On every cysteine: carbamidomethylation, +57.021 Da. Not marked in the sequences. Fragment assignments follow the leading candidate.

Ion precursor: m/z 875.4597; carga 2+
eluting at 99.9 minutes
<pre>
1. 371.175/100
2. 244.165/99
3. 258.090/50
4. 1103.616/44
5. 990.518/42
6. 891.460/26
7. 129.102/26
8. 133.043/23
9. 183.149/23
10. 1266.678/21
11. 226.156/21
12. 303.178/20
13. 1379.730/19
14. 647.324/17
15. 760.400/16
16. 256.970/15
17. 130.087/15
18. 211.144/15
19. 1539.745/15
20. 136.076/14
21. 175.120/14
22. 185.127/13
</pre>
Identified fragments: {"y2": 244.165, "y9": 891.460, "y10": 990.518, "y11": 1103.616, "y12": 1266.678, "y13": 1379.730, "b2": 211.144, "b3": 371.175, "b5": 647.324, "b6": 760.400, "y1-H2O": 129.102, "y1-NH3": 130.087, "y2-H2O": 226.156, "a2": 183.149, "int(PC)": 258.090, "Imm-C(cam)": 133.043, "Imm-Y": 136.076}
Possible peptides:
1) LPCLYLVDSGGAFLPK [90%]
Molecular formula: C82H128N18O22S; Error: -7.0 ppm; Explained intensity: 88%; Bonds covered: 7 of 15; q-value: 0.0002; Measured neutral mass: 1748.905 Da; Stretches of unproven order: L1-P2, D8-L14, P15-K16

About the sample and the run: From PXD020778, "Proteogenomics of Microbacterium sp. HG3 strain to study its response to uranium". The sample was obtained from Microbacterium sp. The digest was prepared with trypsin. Instrument for these spectra: Q Exactive HF.